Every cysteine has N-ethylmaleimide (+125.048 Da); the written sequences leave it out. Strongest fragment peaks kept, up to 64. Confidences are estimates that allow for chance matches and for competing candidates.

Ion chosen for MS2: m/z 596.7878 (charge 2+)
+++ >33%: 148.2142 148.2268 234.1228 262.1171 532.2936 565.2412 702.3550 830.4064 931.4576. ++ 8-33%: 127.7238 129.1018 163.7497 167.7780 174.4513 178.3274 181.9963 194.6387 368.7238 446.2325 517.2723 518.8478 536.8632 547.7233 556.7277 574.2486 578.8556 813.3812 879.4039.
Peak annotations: 129.1018 [y1-H2O]; 234.1228 [a2]; 262.1171 [b2]; 446.2325 [y5]; 517.2723 [y6]; 702.3550 [y8]; 813.3812 [y9-NH3]; 830.4064 [y9]; 931.4576 [y10]
Possible peptides:
- NFTQNAANGGAK (prob. 90%)
Modifications: none; Calculated mass: 1191.5632 Da; Precursor mass error: -1.8 ppm; Explained intensity: 44%; Backbone bonds with an ion: 5 of 11; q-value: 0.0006; Order not fixed by the main ion series: N1-F2, N5-A6, N8-K12

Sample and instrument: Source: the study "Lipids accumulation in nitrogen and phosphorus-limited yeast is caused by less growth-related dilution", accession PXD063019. Species in the dataset: Yarrowia lipolytica and Rhodotorula toruloides. The sample: strain: IFO0880; material: cells; method: label-free data-dependent acquisition, Orbitrap Fusion Lumos. Cleavage enzyme: trypsin. These are HCD spectra.